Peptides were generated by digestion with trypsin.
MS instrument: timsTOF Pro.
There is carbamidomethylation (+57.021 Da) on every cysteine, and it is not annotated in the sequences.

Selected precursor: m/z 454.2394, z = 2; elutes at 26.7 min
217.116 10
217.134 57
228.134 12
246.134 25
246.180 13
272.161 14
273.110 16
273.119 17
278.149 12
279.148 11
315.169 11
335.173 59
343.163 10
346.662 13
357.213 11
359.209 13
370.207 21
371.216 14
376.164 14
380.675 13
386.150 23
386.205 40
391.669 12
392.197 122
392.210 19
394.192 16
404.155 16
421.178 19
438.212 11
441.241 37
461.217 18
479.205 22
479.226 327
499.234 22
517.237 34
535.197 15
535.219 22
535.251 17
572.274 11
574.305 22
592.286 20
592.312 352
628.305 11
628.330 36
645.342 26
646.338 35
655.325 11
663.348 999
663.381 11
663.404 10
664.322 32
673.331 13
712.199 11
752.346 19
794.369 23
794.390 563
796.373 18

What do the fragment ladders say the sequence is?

The neutral mass calculated from the precursor m/z 454.2394 and charge 2+ is 906.464 Da.

y fragments, read from the C-terminus, starting with one water and one proton (19.018):
y2 278.149: +259.131 = tentatively K + M, order unknown
y3 335.173: +57.024 = G
y4 392.197: +57.024 = G
y5 479.226: +87.029 = S
y6 592.312: +113.086 = L/I
y7 663.348: +71.036 = A
y8 794.390: +131.042 = M
Spacing between the final y ion and MH+: 113.08 = L/I

Together the steps give LMALSGG[259.131 Da], with each open stretch written as its mass. I and L are not distinguished.

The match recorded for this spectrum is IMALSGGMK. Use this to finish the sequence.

Gap 259.131 -> MK (259.135)
The peptide's calculated mass is 906.467 Da.

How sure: 0.99
What each peak is:
y7	663.348
y8	794.390
y6	592.312
y5	479.226
y4	392.197
y3	335.173
a2	217.134
y7-H2O	645.342
y6-H2O	574.305
y5-H2O	461.217
int(ALS)	272.161
y2	278.149